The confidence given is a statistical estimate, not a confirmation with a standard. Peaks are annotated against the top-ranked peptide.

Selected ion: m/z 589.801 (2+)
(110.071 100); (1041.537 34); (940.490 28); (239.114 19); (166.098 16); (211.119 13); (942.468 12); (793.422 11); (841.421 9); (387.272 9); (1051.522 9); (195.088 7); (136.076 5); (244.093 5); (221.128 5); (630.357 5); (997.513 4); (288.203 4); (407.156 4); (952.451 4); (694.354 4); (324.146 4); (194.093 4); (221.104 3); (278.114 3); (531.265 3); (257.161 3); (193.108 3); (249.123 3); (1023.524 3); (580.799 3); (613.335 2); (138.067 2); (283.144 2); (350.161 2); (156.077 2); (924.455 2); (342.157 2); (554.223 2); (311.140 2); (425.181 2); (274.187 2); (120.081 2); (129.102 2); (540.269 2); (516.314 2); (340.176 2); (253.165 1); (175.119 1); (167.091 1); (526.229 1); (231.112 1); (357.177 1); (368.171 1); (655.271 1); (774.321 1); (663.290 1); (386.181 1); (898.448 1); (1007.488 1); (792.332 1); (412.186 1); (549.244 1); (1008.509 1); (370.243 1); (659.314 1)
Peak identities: Imm-H 110.07, Imm-F 120.08, Imm-Y 136.08, a2 211.12, b2-H2O 221.10, TF-CO internal 221.13, TF-H2O internal 231.11, b2 239.11, NE internal 244.09, TF internal 249.12, y2-NH3 257.16, y2 274.19, YN internal 278.11, FY-CO internal 283.14, FY internal 311.14, NEL internal 357.18, b3-H2O 368.17, y3-NH3 370.24, b3 386.18, y3 387.27, YNE internal 407.16, TFY internal 412.19, FYN internal 425.18, y4 516.31, TFYN internal 526.23, b8(2+) 531.27, b4 549.24, FYNE internal 554.22, parent-H2O(2+) 580.80, y5-NH3 613.34, y5 630.36, b5 663.29, b6-H2O 774.32, b6 792.33, y6 793.42, y7 940.49, y8-H2O 1023.52, y8 1041.54
Call: HTFYNELRV (firm)
Modified residues: none; Chemical formula: C54H79N15O15; Explained intensity: 73%; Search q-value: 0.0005; Measured neutral mass: 1177.587 Da

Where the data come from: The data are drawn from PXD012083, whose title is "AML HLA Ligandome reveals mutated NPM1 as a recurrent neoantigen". Material from Homo sapiens was analysed. The peptides went into the measurement without being digested by a protease. Fragmentation technique: HCD.